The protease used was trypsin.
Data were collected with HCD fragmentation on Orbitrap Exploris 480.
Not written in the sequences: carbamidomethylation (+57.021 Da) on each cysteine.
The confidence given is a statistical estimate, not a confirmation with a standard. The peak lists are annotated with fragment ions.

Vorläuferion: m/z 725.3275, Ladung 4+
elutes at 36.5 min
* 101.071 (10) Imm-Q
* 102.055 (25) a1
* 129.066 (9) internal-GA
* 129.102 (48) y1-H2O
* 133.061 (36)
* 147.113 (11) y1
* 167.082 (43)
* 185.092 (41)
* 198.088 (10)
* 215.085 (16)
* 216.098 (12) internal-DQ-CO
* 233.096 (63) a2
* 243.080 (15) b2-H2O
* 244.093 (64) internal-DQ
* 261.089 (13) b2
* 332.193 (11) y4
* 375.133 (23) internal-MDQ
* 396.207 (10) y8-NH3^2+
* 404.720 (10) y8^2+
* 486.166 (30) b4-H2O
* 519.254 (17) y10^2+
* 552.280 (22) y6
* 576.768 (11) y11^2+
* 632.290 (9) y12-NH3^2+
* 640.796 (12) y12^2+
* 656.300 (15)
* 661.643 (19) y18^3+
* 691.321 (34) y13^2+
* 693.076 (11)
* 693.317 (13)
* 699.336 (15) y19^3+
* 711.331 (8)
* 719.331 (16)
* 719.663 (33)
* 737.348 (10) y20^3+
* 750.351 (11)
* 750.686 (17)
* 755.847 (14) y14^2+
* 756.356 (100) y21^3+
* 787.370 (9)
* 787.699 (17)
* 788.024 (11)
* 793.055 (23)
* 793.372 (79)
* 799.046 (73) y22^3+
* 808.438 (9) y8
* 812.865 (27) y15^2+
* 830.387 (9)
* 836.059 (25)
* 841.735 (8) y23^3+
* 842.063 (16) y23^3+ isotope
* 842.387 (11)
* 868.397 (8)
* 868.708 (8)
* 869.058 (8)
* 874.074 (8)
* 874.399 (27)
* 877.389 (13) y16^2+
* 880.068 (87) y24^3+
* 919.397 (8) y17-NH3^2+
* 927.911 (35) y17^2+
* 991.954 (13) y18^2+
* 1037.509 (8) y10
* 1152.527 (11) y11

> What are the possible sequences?
EMDQQGNLKTENETQDNDQKGYGGAK, confident, 99%

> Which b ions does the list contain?
b2.

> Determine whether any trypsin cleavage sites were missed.
2 found, after K9 and K20.

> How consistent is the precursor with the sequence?
Computed m/z 725.3256, giving +2.6 ppm error.

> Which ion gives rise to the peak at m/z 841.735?
The peak at m/z 841.735 comes from y23^3+, that is, the last 23 residues (QQGNLKTENETQDNDQKGYGGAK), charge 3+.